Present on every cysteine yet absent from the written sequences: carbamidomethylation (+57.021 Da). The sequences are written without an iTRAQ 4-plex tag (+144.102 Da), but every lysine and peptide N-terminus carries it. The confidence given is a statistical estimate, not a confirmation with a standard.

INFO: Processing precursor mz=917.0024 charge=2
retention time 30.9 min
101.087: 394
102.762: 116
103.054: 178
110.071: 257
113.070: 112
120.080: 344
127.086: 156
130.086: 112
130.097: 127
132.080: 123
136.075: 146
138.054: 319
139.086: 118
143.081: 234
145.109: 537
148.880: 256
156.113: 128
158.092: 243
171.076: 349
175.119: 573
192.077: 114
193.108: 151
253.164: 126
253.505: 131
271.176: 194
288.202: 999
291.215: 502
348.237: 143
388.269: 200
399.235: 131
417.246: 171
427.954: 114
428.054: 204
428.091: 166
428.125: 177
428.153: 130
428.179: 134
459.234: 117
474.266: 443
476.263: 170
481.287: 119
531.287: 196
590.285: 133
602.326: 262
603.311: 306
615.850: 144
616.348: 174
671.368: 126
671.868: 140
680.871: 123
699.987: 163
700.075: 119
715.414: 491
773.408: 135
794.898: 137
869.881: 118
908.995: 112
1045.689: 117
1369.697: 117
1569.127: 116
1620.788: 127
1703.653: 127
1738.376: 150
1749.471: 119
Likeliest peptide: VTEENKELANELR
Confidence in the match: firm
Modified residues: only the fixed ones
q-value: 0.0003
Source protein: Thrombospondin-1 (THBS1, P07996)
Species: Homo sapiens
Stretches of unproven order: V1-E3, N5-E7
Annotated peaks:
145.109: whole tag
158.092: y1-NH3
175.119: y1
271.176: y2-NH3
288.202: y2
399.235: y3-H2O
417.246: y3
474.266: b3
531.287: y4
602.326: y5
603.311: b4
615.850: y9++
616.348: b8++
671.368: y10-H2O++
671.868: y10-NH3++
715.414: y6
773.408: b11++

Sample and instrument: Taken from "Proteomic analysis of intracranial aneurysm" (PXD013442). Derived from Homo sapiens. The sample: material: brain vessel tissue; groups in itraq mix: control and three intracranial aneurysm subgroups (pooled). Proteolysis was carried out with trypsin. The fragmentation method was HCD, and the measurements were made on LTQ Orbitrap.